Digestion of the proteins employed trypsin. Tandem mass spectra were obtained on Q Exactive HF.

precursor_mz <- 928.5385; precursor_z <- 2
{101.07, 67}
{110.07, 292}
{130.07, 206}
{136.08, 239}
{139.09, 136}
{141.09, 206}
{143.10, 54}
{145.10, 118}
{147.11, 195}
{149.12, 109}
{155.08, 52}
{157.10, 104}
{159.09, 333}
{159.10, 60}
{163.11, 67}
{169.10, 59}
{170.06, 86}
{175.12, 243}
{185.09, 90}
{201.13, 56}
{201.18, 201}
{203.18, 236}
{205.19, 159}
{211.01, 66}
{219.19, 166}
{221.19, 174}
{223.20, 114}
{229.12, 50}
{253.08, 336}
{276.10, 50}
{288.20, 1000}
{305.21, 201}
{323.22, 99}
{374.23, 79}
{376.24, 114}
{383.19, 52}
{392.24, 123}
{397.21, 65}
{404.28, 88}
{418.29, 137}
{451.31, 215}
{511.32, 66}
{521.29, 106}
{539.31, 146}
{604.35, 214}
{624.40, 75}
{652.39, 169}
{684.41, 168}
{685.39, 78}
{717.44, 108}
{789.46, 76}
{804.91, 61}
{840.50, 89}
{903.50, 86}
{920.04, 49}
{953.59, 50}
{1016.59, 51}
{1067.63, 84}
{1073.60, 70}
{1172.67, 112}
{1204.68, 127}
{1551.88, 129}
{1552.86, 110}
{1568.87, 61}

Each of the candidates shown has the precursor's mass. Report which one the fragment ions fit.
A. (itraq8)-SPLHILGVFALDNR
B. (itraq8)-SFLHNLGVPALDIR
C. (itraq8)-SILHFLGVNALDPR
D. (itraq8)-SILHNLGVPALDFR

B, sequence (itraq8)-SFLHNLGVPALDIR. How many b and y ions does each candidate match? 3 for A, 16 for B, 2 for C and 2 for D.

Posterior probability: 0.99
What each peak is: 175.12 [y_1] | 288.20 [y_2] | 684.41 [y_6] | 840.50 [y_8] | 953.59 [y_9] | 1067.63 [y_10] | 1204.68 [y_11] | 392.24 [b_1] | 539.31 [b_2] | 652.39 [b_3] | 789.46 [b_4] | 903.50 [b_5] | 1016.59 [b_6] | 1073.60 [b_7] | 1172.67 [b_8] | 1568.87 [b_12] | 1551.88 [b_12-NH3] | 511.32 [a_2] | 624.40 [a_3] | 920.04 [prec-NH3 2+] | 397.21 [internal PALD] | 110.07 [imm. H]